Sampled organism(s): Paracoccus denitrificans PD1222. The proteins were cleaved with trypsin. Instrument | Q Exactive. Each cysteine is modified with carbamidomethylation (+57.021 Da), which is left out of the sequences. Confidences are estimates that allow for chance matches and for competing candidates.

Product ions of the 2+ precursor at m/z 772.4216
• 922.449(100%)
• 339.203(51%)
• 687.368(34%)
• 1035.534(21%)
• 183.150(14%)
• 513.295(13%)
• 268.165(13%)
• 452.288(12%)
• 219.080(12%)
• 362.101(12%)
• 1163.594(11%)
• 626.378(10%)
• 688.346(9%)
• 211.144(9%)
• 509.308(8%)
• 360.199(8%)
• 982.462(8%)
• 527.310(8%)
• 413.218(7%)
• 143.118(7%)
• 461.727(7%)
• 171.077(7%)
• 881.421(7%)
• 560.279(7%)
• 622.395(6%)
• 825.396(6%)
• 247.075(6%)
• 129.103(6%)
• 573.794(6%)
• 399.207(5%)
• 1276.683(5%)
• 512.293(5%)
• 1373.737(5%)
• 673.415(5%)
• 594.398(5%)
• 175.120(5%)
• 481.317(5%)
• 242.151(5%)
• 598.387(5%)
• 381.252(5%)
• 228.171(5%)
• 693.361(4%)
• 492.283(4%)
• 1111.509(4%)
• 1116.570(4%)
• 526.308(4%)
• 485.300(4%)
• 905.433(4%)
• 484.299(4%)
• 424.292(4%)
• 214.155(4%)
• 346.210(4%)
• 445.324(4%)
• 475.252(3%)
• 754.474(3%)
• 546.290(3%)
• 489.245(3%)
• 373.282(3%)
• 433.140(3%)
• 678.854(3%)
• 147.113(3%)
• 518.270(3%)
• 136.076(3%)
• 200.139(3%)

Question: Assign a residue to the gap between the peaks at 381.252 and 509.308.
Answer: Difference 128.056, in line with glutamine (Q) (residue mass 128.059).

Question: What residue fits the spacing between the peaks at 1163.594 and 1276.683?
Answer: The gap equals 113.089 and corresponds to leucine or isoleucine (L/I), which has a residue mass of 113.084.

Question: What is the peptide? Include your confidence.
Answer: GLPLQLPHQAEGQR (high)

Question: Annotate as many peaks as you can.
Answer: y(1) (175.12) | y(3) (360.20) | y(4) (489.25) | y(5) (560.28) | y(6) (688.35) | y(7) (825.40) | y(8) (922.45) | y(8)^2 (461.73) | y(9) (1035.53) | y(9)^2 (518.27) | y(10) (1163.59) | y(11) (1276.68) | y(12) (1373.74) | y(12)^2 (687.37) | b(3) (268.17) | b(4) (381.25) | b(5) (509.31) | b(6) (622.40) | y(12)-NH3^2 (678.85) | b(5)-NH3 (492.28) | a(2) (143.12) | a(5) (481.32) | a(6) (594.40) | LP-CO internal (183.15) | LP internal (211.14) | LQ-CO internal (214.16) | LQ internal (242.15) | PLQ internal (339.20) | LPLQ internal (452.29)
Probable co-eluting peptide: DMDAETGMFAEQAK, 2+, precursor 772.32. Ions: y(1) (147.11) | b(2) (247.08) | y(3) (346.21) | b(3) (362.10) | b(4) (433.14) | y(4) (475.25) | y(5) (546.29) | y(6) (693.36) | y(8) (881.42) | y(9) (982.46) | y(10) (1111.51)